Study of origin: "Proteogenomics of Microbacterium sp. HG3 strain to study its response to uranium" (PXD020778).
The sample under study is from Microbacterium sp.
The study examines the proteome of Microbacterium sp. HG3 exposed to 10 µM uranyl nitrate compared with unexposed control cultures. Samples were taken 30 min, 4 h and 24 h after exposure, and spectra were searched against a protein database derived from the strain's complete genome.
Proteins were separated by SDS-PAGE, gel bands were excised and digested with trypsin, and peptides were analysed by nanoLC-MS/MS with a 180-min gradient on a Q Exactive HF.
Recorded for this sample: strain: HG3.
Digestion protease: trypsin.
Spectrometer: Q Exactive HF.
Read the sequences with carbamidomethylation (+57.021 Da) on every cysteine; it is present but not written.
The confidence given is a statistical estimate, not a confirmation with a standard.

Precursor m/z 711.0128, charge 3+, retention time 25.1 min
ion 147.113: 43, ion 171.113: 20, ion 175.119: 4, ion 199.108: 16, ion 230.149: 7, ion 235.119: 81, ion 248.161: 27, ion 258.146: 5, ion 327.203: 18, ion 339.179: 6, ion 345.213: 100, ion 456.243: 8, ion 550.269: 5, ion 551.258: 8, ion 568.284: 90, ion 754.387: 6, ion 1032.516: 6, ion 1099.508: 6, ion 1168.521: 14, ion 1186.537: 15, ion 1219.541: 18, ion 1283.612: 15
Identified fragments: 147.113 [y1], 248.161 [y2], 345.213 [y3], 1032.516 [y9], 568.284 [b5], 550.269 [b9^2], 230.149 [y2-18], 327.203 [y3-18], 456.243 [y4-18], 339.179 [b3-17], 551.258 [b5-17], 171.113 [int. PT-28], 199.108 [int. PT]
Putative IDs: {"QARPDYRPDVQEAMEPTK": "probable"}
Modified residues: none
Precursor mass error: +0.1 ppm
Backbone bonds with an ion: 5 of 17
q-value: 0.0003
Precursor neutral mass: 2130.017 Da